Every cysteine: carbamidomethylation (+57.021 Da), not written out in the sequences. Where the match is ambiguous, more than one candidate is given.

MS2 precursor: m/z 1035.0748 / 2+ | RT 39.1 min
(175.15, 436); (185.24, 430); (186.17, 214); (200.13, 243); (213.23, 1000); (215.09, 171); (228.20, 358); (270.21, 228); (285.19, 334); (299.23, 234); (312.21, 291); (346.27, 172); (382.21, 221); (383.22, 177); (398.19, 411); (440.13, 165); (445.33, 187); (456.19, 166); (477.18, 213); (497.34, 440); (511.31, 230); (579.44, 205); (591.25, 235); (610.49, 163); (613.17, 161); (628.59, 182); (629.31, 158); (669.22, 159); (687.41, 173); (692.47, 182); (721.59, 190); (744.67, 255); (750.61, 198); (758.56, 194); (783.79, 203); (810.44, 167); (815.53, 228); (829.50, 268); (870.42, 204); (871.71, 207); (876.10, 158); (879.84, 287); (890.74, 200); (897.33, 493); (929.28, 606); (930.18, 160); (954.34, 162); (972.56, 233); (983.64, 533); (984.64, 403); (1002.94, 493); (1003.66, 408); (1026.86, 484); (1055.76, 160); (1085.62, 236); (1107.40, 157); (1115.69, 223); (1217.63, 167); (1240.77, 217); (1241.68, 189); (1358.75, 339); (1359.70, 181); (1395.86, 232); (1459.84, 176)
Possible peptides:
#1 VIVQGITGGEGTKHTALM(ox)LK, 0.99
Mods: oxidation on M18
Chemical formula: C90H157N25O28S
Theoretical neutral mass: 2068.1351 Da
Precursor error: -0.0 ppm
Share of listed intensity explained: 33%
Bond coverage: 10 of 19
Taxon: Mycolicibacterium smegmatis
Neutral mass: 2068.135 Da
Order not shown by the fragments: V1-I2, G8-E10, G11-K13, A16-K20
Interpreted peaks: 591.25: y5, 692.47: y6, 829.50: y7, 1115.69: y10, 1358.75: y13, 1459.84: y14, 815.53: y16^2, 929.28: y18^2, 213.23: b2, 312.21: b3, 497.34: b5, 610.49: b6, 1240.77: b13, 721.59: y14-H2O^2, 750.61: b8-H2O, 185.24: a2, 1241.68: b13 isotope, 1359.70: y13 isotope

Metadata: The analysed material came from Mycolicibacterium smegmatis. The sample: material: whole cells; medium: Middlebrook 7H9; time: mid-exponential phase (OD600 0.8); genotype: wild type. The sample was digested using trypsin. Measurements were performed with Orbitrap Fusion as the instrument. Expect fragment mass errors of up to 0.5 m/z.